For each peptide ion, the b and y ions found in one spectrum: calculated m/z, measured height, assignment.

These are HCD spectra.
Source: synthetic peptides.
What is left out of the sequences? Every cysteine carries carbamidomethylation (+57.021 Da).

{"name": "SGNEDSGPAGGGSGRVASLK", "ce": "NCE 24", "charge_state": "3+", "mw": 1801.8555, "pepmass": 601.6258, "peakList": [[145.061,64,"b2"],[147.113,38,"y1"],[259.104,127,"b3"],[388.146,195,"b4"],[494.780,108,"y11 2+"],[503.173,132,"b5"],[578.825,403,"y13 2+"],[607.336,656,"y14 2+"],[650.852,793,"y15 2+"],[708.365,999,"y16 2+"],[772.887,423,"y17 2+"],[829.908,88,"y18 2+"]]}

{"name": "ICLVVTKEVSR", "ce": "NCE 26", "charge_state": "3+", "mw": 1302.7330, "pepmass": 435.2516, "peakList": [[175.119,17,"y1"],[274.122,208,"b2"],[360.206,27,"y6 2+"],[361.219,26,"y3"],[387.206,20,"b3"],[409.740,112,"y7 2+"],[459.274,135,"y8 2+"],[490.262,96,"y4"],[515.816,570,"y9 2+"],[595.832,999,"y10 2+"],[618.357,67,"y5"],[719.405,129,"y6"],[818.473,132,"y7"],[917.541,57,"y8"]]}

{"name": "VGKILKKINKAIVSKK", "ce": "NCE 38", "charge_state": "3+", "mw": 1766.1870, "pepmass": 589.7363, "peakList": [[147.113,999,"y1"],[157.097,68,"b2"],[275.208,262,"y2"],[285.192,154,"b3"],[362.240,167,"y3"],[398.276,413,"b4"],[461.308,71,"y4"],[511.360,74,"b5"],[564.877,117,"y10 2+"],[574.392,122,"y5"],[628.924,184,"y11 2+"],[645.429,291,"y6"],[685.466,251,"y12 2+"],[742.008,219,"y13 2+"],[1000.651,178,"y9"],[1128.746,119,"y10"]]}

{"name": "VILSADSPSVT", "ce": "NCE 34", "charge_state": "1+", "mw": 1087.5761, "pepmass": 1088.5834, "peakList": [[120.066,13,"y1"],[213.160,999,"b2"],[219.134,130,"y2"],[306.166,48,"y3"],[326.244,295,"b3"],[403.219,658,"y4"],[413.276,154,"b4"],[484.313,41,"b5"],[490.251,108,"y5"],[599.340,89,"b6"],[676.315,6,"y7"],[686.372,68,"b7"],[763.347,5,"y8"],[783.425,11,"b8"],[870.457,9,"b9"],[969.525,3,"b10"]]}

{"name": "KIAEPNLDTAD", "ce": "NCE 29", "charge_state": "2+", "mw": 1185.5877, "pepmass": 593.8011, "peakList": [[134.045,401,"y1"],[205.082,813,"y2"],[242.186,112,"b2"],[306.130,184,"y3"],[313.223,193,"b3"],[327.184,71,"b6 2+"],[383.727,160,"b7 2+"],[421.157,47,"y4"],[441.240,131,"b8 2+"],[442.266,999,"b4"],[491.764,508,"b9 2+"],[527.282,46,"b10 2+"],[534.241,28,"y5"],[539.319,32,"b5"],[653.362,510,"b6"],[745.336,415,"y7"],[766.446,377,"b7"],[874.379,26,"y8"],[881.473,659,"b8"],[982.520,550,"b9"],[1053.557,104,"b10"]]}

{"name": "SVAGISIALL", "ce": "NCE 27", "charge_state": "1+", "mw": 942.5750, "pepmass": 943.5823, "peakList": [[187.108,33,"b2"],[245.186,102,"y2"],[258.145,84,"b3"],[315.166,388,"b4"],[316.223,89,"y3"],[428.250,509,"b5"],[429.307,60,"y4"],[515.282,470,"b6"],[516.339,186,"y5"],[628.366,280,"b7"],[629.423,29,"y6"],[686.445,51,"y7"],[699.404,999,"b8"],[757.482,113,"y8"],[812.488,401,"b9"]]}

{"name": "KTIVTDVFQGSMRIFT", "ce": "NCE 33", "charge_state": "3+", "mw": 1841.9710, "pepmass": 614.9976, "peakList": [[120.066,290,"y1"],[230.150,27,"b2"],[267.134,97,"y2"],[343.234,48,"b3"],[442.302,122,"b4"],[470.239,30,"y8 2+"],[536.319,61,"y4"],[543.350,46,"b5"],[545.301,89,"b10 2+"],[658.377,417,"b6"],[667.360,106,"y5"],[732.387,148,"b13 2+"],[754.392,147,"y6"],[757.445,672,"b7"],[788.929,50,"b14 2+"],[811.413,999,"y7"],[904.514,165,"b8"],[939.472,350,"y8"],[1086.540,68,"y9"]]}

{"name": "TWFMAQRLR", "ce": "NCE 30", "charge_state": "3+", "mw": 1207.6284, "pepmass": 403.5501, "peakList": [[175.119,66,"y1"],[222.656,2,"y3 2+"],[286.685,5,"y4 2+"],[288.134,72,"b2"],[288.203,25,"y2"],[322.204,34,"y5 2+"],[387.724,130,"y6 2+"],[461.258,999,"y7 2+"],[554.298,187,"y8 2+"],[572.363,8,"y4"],[643.400,27,"y5"],[774.440,15,"y6"]]}

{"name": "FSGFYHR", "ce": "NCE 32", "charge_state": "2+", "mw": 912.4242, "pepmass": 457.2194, "peakList": [[175.119,374,"y1"],[235.108,140,"b2"],[292.129,78,"b3"],[311.658,84,"y4 2+"],[312.178,169,"y2"],[340.169,167,"y5 2+"],[383.685,161,"y6 2+"],[475.241,374,"y3"],[622.310,177,"y4"],[679.331,959,"y5"],[766.363,999,"y6"]]}

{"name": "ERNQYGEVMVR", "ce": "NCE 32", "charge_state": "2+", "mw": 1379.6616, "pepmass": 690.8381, "peakList": [[175.119,463,"y1"],[274.187,54,"y2"],[286.151,90,"b2"],[400.194,66,"b3"],[405.228,89,"y3"],[439.194,41,"b7 2+"],[488.728,46,"b8 2+"],[504.296,230,"y4"],[528.253,36,"b4"],[554.248,15,"b9 2+"],[626.317,678,"y10 2+"],[633.339,27,"y5"],[690.360,999,"y6"],[748.337,24,"b6"],[853.424,201,"y7"],[877.380,308,"b7"],[976.448,188,"b8"],[981.482,94,"y8"],[1095.525,231,"y9"],[1107.489,191,"b9"],[1206.557,134,"b10"]]}

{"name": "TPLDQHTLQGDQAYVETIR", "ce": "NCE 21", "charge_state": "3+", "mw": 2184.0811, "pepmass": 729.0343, "peakList": [[175.119,70,"y1"],[199.108,72,"b2"],[288.203,36,"y2"],[309.184,12,"y5 2+"],[312.192,54,"b3"],[389.251,124,"y3"],[390.716,63,"y6 2+"],[397.196,44,"b7 2+"],[426.235,10,"y7 2+"],[427.219,78,"b4"],[453.738,96,"b8 2+"],[490.264,84,"y8 2+"],[517.767,432,"b9 2+"],[518.293,427,"y4"],[546.278,76,"b10 2+"],[547.777,26,"y9 2+"],[555.277,34,"b5"],[576.288,45,"y10 2+"],[603.791,403,"b11 2+"],[617.362,561,"y5"],[640.318,198,"y11 2+"],[667.820,737,"b12 2+"],[692.336,69,"b6"],[696.859,62,"y12 2+"],[703.339,999,"b13 2+"],[747.383,56,"y13 2+"],[780.425,800,"y6"],[784.871,303,"b14 2+"],[793.384,40,"b7"],[815.913,23,"y14 2+"],[834.405,137,"b15 2+"],[851.462,494,"y7"],[879.942,53,"y15 2+"],[898.926,50,"b16 2+"],[906.468,124,"b8"],[937.456,124,"y16 2+"],[949.450,30,"b17 2+"],[979.521,156,"y8"],[993.998,126,"y17 2+"],[1005.992,10,"b18 2+"],[1034.526,72,"b9"],[1042.524,27,"y18 2+"],[1091.548,32,"b10"],[1094.548,54,"y9"],[1151.569,215,"y10"],[1206.575,65,"b11"],[1279.628,56,"y11"],[1334.634,13,"b12"],[1405.671,25,"b13"]]}

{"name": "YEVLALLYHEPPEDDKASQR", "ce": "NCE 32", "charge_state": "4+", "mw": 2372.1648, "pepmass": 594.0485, "peakList": [[175.119,64,"y1"],[293.113,999,"b2"],[295.174,108,"y5 2+"],[352.688,266,"y6 2+"],[390.210,114,"y3"],[392.182,143,"b3"],[410.201,91,"y7 2+"],[461.247,319,"y4"],[470.220,75,"y12 3+"],[505.266,14,"b4"],[523.249,95,"y9 2+"],[524.574,75,"y13 3+"],[562.269,93,"y14 3+"],[571.775,827,"y10 2+"],[576.303,36,"b5"],[589.342,124,"y5"],[599.964,224,"y15 3+"],[623.643,375,"y16 3+"],[636.297,84,"y11 2+"],[661.337,394,"y17 3+"],[661.995,256,"b17 3+"],[689.387,23,"b6"],[694.360,290,"y18 3+"],[704.369,97,"y6"],[704.826,324,"y12 2+"],[737.374,33,"y19 3+"],[786.358,358,"y13 2+"],[802.471,15,"b7"],[819.396,87,"y7"],[842.900,224,"y14 2+"],[899.442,207,"y15 2+"],[934.961,410,"y16 2+"],[948.438,37,"y8"],[991.503,127,"y17 2+"],[992.489,105,"b17 2+"],[1045.491,116,"y9"],[1142.544,633,"y10"],[1271.586,91,"y11"],[1408.645,21,"y12"]]}